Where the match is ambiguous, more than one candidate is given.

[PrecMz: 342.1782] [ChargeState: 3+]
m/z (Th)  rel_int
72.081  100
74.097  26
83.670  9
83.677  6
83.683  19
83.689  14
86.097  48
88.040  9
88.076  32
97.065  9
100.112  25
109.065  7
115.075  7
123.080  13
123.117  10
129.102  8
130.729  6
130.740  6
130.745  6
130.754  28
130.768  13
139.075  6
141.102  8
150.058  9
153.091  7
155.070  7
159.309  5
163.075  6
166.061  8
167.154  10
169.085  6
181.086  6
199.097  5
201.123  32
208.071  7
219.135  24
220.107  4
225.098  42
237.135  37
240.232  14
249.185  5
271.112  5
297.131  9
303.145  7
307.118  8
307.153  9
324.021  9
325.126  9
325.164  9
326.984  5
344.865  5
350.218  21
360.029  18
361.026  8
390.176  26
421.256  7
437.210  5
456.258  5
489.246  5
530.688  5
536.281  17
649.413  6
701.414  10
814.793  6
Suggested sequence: VHIADVSHF
ID confidence: confident
Elemental formula: C47H69N13O13; Calculated monoisotopic mass: 1023.5138 Da; Precursor mass error: -1.0 ppm; Intensity explained: 32%; Backbone bonds with an ion: 6 of 8; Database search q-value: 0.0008; Source protein: Exosome complex exonuclease RRP44 (DIS3, Q9Y2L1); Residues the ladder does not order: V1-H2, H8-F9
Peaks accounted for: V immonium at 72.081, L/I immonium at 86.097, D immonium at 88.040, b2 at 237.135, y2 at 303.145, b3 at 350.218, y3 at 390.176, b4 at 421.256, y4 at 489.246, b5 at 536.281

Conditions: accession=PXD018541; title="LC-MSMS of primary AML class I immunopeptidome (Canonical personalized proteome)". The origin of the sample is Homo sapiens. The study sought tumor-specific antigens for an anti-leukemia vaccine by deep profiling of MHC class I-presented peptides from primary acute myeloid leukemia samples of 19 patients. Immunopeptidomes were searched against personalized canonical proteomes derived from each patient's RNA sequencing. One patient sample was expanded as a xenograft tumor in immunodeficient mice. Experimental condition: material: leukemic blasts; clinical group: acute myeloid leukemia; extract: MHC class I peptides. The peptides were measured without protease digestion. Data were collected on Q Exactive HF.